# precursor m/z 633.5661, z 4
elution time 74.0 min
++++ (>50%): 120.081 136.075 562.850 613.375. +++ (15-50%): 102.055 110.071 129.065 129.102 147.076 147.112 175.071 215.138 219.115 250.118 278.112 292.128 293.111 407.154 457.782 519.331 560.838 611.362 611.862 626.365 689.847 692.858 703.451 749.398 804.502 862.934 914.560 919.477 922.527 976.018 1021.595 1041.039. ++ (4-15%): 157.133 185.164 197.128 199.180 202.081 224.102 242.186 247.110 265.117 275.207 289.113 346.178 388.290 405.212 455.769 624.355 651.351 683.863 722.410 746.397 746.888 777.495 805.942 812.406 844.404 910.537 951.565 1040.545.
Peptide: SSNYEIITGHEEGYFTAIMLKK (prob. 99%)
PTMs: none | Formula: C114H175N27O36S | Monoisotopic mass: 2530.2414 Da | Precursor error: -2.4 ppm | Matched intensity: 43% | Protein match: Tyrosyl-DNA phosphodiesterase 2 (TDP2, O95551) | Residues: 165-186 | Species: Homo sapiens | Precursor neutral mass: 2530.235 Da | Residues whose order the peaks leave open: G9-Y14, A17-I18
Fragment annotation: E immonium (102.055), H immonium (110.071), F immonium (120.081), y1-H2O (129.102), Y immonium (136.075), a2 (147.076), y1 (147.112), b2 (175.071), y2 (275.207), b3 (289.113), y3 (388.290), internal-NYE (407.154), y4 (519.331), y6 (703.451), y7 (804.502), y14^2 (812.406), y15^2 (862.934), y16^2 (919.477), y8 (951.565), y17^2 (976.018), y18^2 (1040.545), y18^2 M+1 (1041.039)

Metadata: In terms of species, the sample is from Homo sapiens. Sample conditions: extract: whole proteome; method: triplex SILAC (light/medium/heavy), basic reversed-phase fractionation, Q Exactive; silac mix: light lenalidomide 1 uM, medium lenalidomide 10 uM, heavy DMSO; fraction: 16. Cleaved with trypsin. The data were collected using HCD fragmentation.